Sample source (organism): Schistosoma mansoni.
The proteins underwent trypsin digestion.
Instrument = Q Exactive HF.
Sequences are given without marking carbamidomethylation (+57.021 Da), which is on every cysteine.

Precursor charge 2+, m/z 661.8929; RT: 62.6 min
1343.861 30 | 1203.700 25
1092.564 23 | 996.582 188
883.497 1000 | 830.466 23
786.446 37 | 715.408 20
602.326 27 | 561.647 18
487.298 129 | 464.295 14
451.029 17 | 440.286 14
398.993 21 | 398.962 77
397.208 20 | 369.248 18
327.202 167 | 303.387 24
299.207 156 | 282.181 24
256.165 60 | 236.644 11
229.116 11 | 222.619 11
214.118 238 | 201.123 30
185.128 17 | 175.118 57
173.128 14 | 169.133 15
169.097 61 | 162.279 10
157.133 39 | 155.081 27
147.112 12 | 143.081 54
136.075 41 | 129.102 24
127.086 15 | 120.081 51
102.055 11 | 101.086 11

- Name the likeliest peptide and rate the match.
  AAAIIPALDLAQR (confident)

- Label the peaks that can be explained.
  b2 at 143.081 | int AI-28 at 157.133 | int PA at 169.097 | y1 at 175.118 | int AI at 185.128 | int LD-28 at 201.123 | b3 at 214.118 | int LD at 229.116 | int AAI at 256.165 | int IPA at 282.181 | a4 at 299.207 | b4 at 327.202 | int AAII at 369.248 | int PALD at 397.208 | b5 at 440.286 | y4 at 487.298 | y5 at 602.326 | y6 at 715.408 | y7 at 786.446 | y8 at 883.497 | y9 at 996.582

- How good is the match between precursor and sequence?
  With a calculated m/z of 661.8932, the error comes to -0.4 ppm.